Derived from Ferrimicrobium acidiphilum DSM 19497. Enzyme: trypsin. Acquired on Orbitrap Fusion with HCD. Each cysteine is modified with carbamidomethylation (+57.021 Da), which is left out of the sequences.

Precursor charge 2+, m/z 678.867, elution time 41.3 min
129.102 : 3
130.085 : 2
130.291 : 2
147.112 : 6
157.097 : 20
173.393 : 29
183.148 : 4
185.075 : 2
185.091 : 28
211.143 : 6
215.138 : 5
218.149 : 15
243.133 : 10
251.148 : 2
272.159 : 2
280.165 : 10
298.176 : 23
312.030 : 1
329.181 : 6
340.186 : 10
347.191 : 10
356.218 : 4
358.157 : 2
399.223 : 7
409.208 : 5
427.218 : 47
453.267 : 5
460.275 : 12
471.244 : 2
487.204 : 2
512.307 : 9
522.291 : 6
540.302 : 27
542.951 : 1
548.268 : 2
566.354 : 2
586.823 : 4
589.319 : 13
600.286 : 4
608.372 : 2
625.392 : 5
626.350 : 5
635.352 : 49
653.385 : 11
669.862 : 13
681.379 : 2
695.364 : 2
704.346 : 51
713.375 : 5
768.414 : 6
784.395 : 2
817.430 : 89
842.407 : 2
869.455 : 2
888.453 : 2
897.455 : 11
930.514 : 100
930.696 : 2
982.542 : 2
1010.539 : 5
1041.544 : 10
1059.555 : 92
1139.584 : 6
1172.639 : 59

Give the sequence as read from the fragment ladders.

Precursor record: m/z 678.867 | charge 2+ | neutral mass 1355.719 Da.

y ladder (C-terminus first), start = water + proton (19.018):
y1 147.112: +128.094 = K
y2 218.149: +71.037 = A
y3 347.191: +129.042 = E
y4 460.275: +113.084 = L/I
y5 589.319: +129.044 = E
y6 704.346: +115.027 = D
y7 817.430: +113.084 = L/I
y8 930.514: +113.084 = L/I
y9 1059.555: +129.041 = E
y10 1172.639: +113.084 = L/I
How far from the last y ion to MH+? 184.09 = tentatively P + S, order unknown

We read the b series from the N-terminus, starting from a proton (1.007):
b2 185.091: +184.084 = tentatively P + S, order unknown
b3 298.176: +113.085 = L/I
b4 427.218: +129.042 = E
b5 540.302: +113.084 = L/I
b6 653.385: +113.083 = L/I
b7 768.414: +115.029 = D
b8 897.455: +129.041 = E
b9 1010.539: +113.084 = L/I
b10 1139.584: +129.045 = E
Difference between MH+ less water and the last b ion: 199.13 = tentatively A + K, order unknown

Reading, N- to C-terminus: [184.084 Da]LELLDELEAK (unresolved stretches are given as masses). Mass does not tell L from I, so L stands for either.

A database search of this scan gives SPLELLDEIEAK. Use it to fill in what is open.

- SP: calculated 184.085, observed 184.084
The whole peptide comes to 1355.718 Da, against 1355.719 measured.

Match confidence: very high, 99%
Identified fragments: 129.102 [y1-H2O], 130.085 [y1-NH3], 147.112 [y1], 157.097 [a2], 183.148 [int(PL-CO)], 185.091 [b2], 211.143 [int(PL)], 215.138 [int(LE-CO)], 218.149 [y2], 243.133 [int(LE)], 280.165 [b3-H2O], 298.176 [b3], 329.181 [y3-H2O], 340.186 [int(PLE)], 347.191 [y3], 356.218 [int(LEL)], 399.223 [a4], 409.208 [b4-H2O], 427.218 [b4], 453.267 [int(PLEL)], 460.275 [y4], 471.244 [int(ELLD)], 487.204 [int(DEIE)], 512.307 [a5], 522.291 [b5-H2O], 540.302 [b5], 566.354 [int(PLELL)], 586.823 [y10 2+], 589.319 [y5], 625.392 [a6], 626.350 [y11-H2O 2+], 635.352 [y11 2+], 653.385 [b6], 669.862 [p-H2O 2+], 681.379 [int(PLELLD)], 704.346 [y6], 768.414 [b7], 817.430 [y7], 869.455 [a8], 897.455 [b8], 930.514 [y8], 982.542 [a9], 1010.539 [b9], 1041.544 [y9-H2O], 1059.555 [y9], 1139.584 [b10], 1172.639 [y10]